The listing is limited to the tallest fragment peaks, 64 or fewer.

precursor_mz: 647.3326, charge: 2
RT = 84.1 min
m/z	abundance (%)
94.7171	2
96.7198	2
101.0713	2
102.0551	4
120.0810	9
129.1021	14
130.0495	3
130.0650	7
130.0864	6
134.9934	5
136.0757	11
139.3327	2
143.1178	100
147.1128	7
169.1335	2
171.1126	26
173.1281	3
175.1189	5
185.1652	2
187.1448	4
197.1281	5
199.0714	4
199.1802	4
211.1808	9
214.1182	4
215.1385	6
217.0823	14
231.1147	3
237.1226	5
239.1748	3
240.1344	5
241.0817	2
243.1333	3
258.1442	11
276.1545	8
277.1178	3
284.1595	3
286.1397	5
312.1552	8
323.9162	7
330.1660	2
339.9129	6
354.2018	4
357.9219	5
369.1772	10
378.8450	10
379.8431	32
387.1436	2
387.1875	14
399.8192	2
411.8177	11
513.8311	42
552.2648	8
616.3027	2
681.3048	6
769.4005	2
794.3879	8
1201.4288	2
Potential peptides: {"GIDTLIEFEEK": 0.99}
Formula: C58H92N12O21; Cleavages seen: 8 of 10; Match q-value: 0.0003; From protein: DEAD/DEAH box helicase family protein (BG04_2634, A0A0B6AKU8); Residues: 247-257; Organism: Priestia megaterium
Ion assignments:
m/z 102.0551: E immonium
m/z 120.0810: F immonium
m/z 129.1021: y1-H2O
m/z 130.0864: y1-NH3
m/z 143.1178: a2
m/z 147.1128: y1
m/z 171.1126: b2
m/z 187.1448: int TL-CO
m/z 197.1281: int TL-H2O
m/z 199.0714: int DT-H2O
m/z 215.1385: int TL
m/z 217.0823: int DT
m/z 243.1333: int IE
m/z 258.1442: a3
m/z 276.1545: y2
m/z 277.1178: int EF
m/z 286.1397: b3
m/z 312.1552: int IDT-H2O
m/z 330.1660: int IDT
m/z 369.1772: b4-H2O
m/z 387.1875: b4
m/z 552.2648: y4
m/z 681.3048: y5
m/z 794.3879: y6

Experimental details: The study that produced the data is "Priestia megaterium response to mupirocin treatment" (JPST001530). Origin (species): Priestia megaterium NBRC 15308 = ATCC 14581. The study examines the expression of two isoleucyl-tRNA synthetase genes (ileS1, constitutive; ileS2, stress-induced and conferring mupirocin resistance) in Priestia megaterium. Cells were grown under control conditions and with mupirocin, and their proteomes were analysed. Conditions of this sample: strain: NBRC 15308 (ATCC 14581). Enzymatic digestion was performed using trypsin. Note that the instrument was Q Exactive.